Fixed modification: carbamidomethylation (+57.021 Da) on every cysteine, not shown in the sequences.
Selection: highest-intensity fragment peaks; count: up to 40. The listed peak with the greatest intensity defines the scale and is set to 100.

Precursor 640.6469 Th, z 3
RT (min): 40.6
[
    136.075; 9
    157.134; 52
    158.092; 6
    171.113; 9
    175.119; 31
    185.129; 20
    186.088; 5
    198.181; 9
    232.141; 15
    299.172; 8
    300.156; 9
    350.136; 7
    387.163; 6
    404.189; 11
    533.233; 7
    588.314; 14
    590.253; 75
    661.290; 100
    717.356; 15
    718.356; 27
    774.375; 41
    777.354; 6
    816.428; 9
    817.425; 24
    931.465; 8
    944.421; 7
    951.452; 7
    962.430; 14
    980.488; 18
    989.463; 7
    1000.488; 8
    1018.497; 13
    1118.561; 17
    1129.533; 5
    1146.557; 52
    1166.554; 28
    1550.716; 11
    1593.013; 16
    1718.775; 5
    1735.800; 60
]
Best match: ALNAFREESQLAGENDR
Chance of being right: 99%
Modified residues: none | Calculated mass: 1918.9133 Da | Precursor mass error: +2.9 ppm | Matched intensity: 69% | Bonds covered: 11 of 16 | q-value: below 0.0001 | Residues the ladder does not order: A1-L2, F5-E8, N15-D16
Assigned peaks: a2 = 157.134, y1-NH3 = 158.092, y1 = 175.119, b2 = 185.129, int. NA = 186.088, b3 = 299.172, y3-NH3 = 387.163, y3 = 404.189, y4 = 533.233, y5 = 590.253, y6 = 661.290, y7 = 774.375, b8 = 931.465, y9 = 989.463, b9-H2O = 1000.488, b9 = 1018.497, a10 = 1118.561, b10-NH3 = 1129.533, b10 = 1146.557, y13 = 1550.716, y15-NH3 = 1718.775, y15 = 1735.800

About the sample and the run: Sample species: Schistosoma mansoni. Recorded for this sample: material: esophageal fragment; time: adult, 45 days after mouse infection. Peptides were generated by digestion with trypsin.